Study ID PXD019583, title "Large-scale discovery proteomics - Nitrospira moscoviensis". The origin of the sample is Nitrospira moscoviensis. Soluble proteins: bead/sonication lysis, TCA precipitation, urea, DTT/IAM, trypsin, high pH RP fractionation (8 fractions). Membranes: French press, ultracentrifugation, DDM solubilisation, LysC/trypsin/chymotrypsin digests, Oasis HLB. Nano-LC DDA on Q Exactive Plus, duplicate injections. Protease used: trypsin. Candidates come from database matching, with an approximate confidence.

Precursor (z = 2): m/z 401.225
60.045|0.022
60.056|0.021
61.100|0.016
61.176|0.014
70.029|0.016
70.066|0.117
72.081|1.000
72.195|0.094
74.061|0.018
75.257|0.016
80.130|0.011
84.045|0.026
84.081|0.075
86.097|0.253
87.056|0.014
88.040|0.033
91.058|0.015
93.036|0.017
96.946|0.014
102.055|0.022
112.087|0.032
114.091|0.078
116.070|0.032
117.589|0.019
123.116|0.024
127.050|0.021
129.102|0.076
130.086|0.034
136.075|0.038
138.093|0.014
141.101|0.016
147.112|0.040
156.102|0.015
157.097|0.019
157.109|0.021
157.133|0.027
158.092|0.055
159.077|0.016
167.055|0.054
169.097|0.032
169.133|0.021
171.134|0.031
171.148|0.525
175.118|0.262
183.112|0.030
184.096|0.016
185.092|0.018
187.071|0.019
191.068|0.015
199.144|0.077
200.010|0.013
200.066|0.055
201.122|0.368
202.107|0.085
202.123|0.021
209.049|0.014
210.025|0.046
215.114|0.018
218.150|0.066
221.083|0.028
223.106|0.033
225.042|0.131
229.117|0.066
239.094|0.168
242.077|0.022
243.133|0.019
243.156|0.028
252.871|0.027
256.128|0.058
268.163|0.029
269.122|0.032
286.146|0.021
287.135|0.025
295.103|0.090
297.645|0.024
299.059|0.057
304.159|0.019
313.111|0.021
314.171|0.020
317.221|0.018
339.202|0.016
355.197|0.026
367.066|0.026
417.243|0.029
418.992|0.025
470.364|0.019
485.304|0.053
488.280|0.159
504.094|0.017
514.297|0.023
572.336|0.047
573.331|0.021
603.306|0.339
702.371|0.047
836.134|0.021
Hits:
1. VVDALER: confident, 99%
Monoisotopic mass: 800.4392 Da; Backbone bonds with an ion: 6 of 6; Protein: Precorrin-2 C(20)-methyltransferase (cobI, A0A0K2GAM2); Position in protein: 188-194; Protein's organism: Nitrospira moscoviensis
Interpreted peaks:
175.118,y1
304.159,y2
417.243,y3
488.280,y4
603.306,y5
702.371,y6
199.144,b2
314.171,b3
157.109,y1-18
158.092,y1-17
286.146,y2-18
287.135,y2-17
171.148,a2
159.077,DA-28 internal
187.071,DA internal
243.133,LE internal
72.081,immonium V
84.045,immonium E-18
86.097,immonium L/I
88.040,immonium D
102.055,immonium E
112.087,immonium R-17